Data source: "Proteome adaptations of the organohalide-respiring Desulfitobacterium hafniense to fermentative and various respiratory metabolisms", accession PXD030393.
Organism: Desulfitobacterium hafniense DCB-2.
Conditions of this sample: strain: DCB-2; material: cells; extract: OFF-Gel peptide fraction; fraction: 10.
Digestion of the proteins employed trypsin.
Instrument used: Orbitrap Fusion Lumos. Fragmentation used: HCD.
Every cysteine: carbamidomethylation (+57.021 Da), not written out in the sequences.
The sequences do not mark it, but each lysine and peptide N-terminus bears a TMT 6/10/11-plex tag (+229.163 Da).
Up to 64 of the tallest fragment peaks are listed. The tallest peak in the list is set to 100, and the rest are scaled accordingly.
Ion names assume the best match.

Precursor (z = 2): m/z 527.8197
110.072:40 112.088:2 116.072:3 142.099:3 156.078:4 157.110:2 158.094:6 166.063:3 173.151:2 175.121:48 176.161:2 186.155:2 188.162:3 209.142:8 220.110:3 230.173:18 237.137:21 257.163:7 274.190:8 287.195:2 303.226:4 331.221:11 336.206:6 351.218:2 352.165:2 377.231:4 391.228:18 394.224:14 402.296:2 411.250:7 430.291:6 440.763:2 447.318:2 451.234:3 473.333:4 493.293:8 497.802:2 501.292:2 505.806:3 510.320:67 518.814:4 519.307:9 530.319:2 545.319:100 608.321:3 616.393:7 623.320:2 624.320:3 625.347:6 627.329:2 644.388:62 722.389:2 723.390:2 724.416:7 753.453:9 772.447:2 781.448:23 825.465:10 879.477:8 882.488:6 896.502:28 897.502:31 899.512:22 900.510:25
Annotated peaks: {"y(1)": 175.121, "y(2)": 274.190, "y(3)": 411.250, "y(4)": 510.320, "y(5)": 625.347, "y(6)": 724.416, "b(1)": 331.221, "b(2)": 430.291, "b(3)": 545.319, "b(4)": 644.388, "b(5)": 781.448, "b(5)^2": 391.228, "b(6)^2": 440.763, "y(1)-18": 157.110, "y(1)-17": 158.094, "y(2)-17": 257.163, "y(3)-17": 394.224, "y(4)-17": 493.293, "y(5)-17": 608.321, "a(1)": 303.226, "a(2)": 402.296, "a(4)": 616.393, "a(5)": 753.453, "precursor-18^2": 518.814, "precursor-17^2": 519.307, "internal-VH-28": 209.142, "internal-VH": 237.137, "internal-VHV": 336.206, "internal-DVH": 352.165, "internal-VDVH": 451.234, "immonium H": 110.072, "immonium R-17": 112.088, "intact tag": 230.173}
What it could be:
  TVDVHVR	near certain, 99%
Modified residues: only the fixed ones
Formula: C43[13C]4H80N13[15N]O13
Calculated mass: 1053.6134 Da
Explained intensity: 74%
Cleavages seen: 6 of 6
Species: Desulfitobacterium hafniense
Measured neutral mass: 1053.625 Da